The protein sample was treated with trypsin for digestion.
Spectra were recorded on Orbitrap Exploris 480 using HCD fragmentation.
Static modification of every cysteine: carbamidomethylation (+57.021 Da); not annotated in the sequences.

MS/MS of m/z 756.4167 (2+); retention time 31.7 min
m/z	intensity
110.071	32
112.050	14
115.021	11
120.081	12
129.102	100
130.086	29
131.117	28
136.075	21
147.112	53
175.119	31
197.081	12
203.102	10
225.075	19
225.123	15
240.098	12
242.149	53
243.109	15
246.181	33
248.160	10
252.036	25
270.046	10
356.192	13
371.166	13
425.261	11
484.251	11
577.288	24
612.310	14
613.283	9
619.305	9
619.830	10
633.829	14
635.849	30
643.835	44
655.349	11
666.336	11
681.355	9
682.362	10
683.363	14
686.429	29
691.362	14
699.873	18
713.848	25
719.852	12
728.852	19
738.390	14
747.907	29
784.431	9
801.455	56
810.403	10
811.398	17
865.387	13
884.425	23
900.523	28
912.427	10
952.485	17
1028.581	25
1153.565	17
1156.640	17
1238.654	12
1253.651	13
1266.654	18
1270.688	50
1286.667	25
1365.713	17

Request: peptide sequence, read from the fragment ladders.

Precursor record: m/z 756.4167 | charge 2+ | neutral mass 1510.819 Da.

y ions read from the C-terminal end; the starting point is water plus a proton (19.018):
y1 147.112: +128.094 = K
y2 246.181: +99.069 = V
y? 686.429: +440.248 = a stretch that the mass alone does not identify
y? 801.455: +115.026 = a gap consistent with D
y? 900.523: +99.068 = V
y? 1028.581: +128.058 = Q
y? 1156.640: +128.059 = Q
y? 1270.688: +114.048 = N
Intact peptide (MH+) less the final y ion: 241.14 = maybe L/I + Q; order not shown

Take a proton (1.007) as the start and read the b series from the N-terminus:
b2 242.149: +241.142 = maybe L/I + Q; order not shown
b3 356.192: +114.043 = N
b4 484.251: +128.059 = Q
b5 612.310: +128.059 = Q
b? 1153.565: +541.255 = a stretch that the mass alone does not identify
b? 1266.654: +113.089 = L/I
b? 1365.713: +99.059 = V
Spacing between the final b ion and MH+ minus water: 128.10 = K

The complement of y 686.429 lies 327.16 from b 1153.565: a stretch that the mass alone does not identify

That gives [241.142 Da]NQQV[115.026 Da][327.16 Da]LVK; these steps do not settle the rest. Leu and Ile weigh the same, so both are written L.

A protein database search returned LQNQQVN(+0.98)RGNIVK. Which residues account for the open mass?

The gap of 241.142 is LQ, calculated 241.143.
The gap of 115.026 is N(+0.98), calculated 115.027.
The gap of 327.16 is RGN, calculated 327.166.
Its calculated mass is 1510.822 Da, and the precursor gives 1510.819.

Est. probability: 95%
Ion assignments: 147.112 is y1 | 246.181 is y2 | 686.429 is y6 | 801.455 is y7 | 900.523 is y8 | 1028.581 is y9 | 1156.640 is y10 | 1270.688 is y11 | 635.849 is y11 2+ | 699.873 is y12 2+ | 242.149 is b2 | 356.192 is b3 | 484.251 is b4 | 612.310 is b5 | 1153.565 is b10 | 577.288 is b10 2+ | 1266.654 is b11 | 633.829 is b11 2+ | 1365.713 is b12 | 683.363 is b12 2+ | 129.102 is y1-H2O | 130.086 is y1-NH3 | 784.431 is y7-NH3 | 1253.651 is y11-NH3 | 691.362 is y12-NH3 2+ | 225.123 is b2-NH3 | 1238.654 is a11 | 747.907 is parent-NH3 2+ | 243.109 is internal-QN | 371.166 is internal-QNQ